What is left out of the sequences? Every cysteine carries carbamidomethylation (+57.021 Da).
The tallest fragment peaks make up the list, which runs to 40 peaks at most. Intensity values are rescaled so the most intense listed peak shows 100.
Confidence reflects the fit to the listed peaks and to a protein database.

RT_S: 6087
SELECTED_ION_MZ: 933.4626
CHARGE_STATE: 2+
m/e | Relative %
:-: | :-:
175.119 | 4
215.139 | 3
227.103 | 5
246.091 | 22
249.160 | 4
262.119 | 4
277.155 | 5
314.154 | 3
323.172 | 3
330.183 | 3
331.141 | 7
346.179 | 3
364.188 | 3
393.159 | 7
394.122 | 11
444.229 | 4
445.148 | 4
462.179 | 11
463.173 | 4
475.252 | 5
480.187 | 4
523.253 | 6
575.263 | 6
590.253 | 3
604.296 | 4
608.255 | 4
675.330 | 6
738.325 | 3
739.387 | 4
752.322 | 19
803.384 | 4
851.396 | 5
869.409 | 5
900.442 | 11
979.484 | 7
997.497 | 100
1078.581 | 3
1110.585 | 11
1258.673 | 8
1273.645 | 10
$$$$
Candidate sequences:
1. MNFSIYLPPQAEGGDVK | confident
Molecular formula: C84H128N20O26S
Monoisotopic mass: 1864.9029 Da
Precursor mass error: +4.1 ppm
From protein: S-formylglutathione hydrolase (A0A8R2AJN6)
Residues: 31-47
Fragment assignments: 475.252 y5; 604.296 y6; 675.330 y7; 803.384 y8; 900.442 y9; 997.497 y10; 1110.585 y11; 1273.645 y12; 246.091 b2; 393.159 b3; 480.187 b4; 979.484 y10-H2O; 462.179 b4-H2O; 575.263 b5-H2O; 738.325 b6-H2O; 249.160 IY-CO internal; 262.119 NF internal; 277.155 IY internal; 323.172 PPQ internal; 346.179 SIY-H2O internal; 364.188 SIY internal; 523.253 PPQAE internal

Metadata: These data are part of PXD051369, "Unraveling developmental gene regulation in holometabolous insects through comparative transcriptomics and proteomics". Sampled organism(s): Bombyx mori. Recorded for this sample: material: whole animal; time: egg, freshly laid (white); stage: egg. Proteolysis was carried out with trypsin. Instrument used: Orbitrap Exploris 480. Fragmentation used: HCD.